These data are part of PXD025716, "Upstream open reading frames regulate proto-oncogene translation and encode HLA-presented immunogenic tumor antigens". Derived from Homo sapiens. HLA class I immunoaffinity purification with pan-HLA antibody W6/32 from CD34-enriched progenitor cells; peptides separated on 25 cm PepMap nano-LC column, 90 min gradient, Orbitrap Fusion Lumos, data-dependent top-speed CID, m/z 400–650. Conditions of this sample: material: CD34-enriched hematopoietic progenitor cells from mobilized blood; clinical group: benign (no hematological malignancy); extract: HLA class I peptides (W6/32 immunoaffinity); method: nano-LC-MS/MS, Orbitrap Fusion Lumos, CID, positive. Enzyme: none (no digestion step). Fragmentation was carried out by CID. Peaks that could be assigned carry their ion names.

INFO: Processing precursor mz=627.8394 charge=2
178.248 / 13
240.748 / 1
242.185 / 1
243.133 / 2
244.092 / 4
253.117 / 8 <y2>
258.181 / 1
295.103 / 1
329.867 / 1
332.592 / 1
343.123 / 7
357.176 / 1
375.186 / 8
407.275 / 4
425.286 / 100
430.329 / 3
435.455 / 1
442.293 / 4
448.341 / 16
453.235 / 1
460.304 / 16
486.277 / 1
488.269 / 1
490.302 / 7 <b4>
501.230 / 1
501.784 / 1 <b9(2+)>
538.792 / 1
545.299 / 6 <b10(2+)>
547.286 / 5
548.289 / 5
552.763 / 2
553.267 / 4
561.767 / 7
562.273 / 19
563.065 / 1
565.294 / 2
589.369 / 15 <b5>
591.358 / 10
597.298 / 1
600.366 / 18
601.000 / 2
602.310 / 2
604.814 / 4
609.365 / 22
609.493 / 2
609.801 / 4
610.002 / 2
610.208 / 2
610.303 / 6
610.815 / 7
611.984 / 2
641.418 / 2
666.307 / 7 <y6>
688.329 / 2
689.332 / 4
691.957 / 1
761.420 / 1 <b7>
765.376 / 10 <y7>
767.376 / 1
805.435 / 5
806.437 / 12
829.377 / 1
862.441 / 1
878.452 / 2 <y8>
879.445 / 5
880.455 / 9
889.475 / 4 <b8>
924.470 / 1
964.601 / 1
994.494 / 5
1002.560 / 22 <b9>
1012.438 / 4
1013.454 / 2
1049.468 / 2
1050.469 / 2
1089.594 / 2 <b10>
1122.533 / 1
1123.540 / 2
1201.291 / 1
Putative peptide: KTFIVGDQISF
Certainty: 0.99
Modifications: none | Intensity explained: 18% | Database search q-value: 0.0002 | From protein: Glutathione S-transferase P (GSTP1, P09211) | Residues: 141-151 | Residues the ladder does not order: K1-F3, G6-D7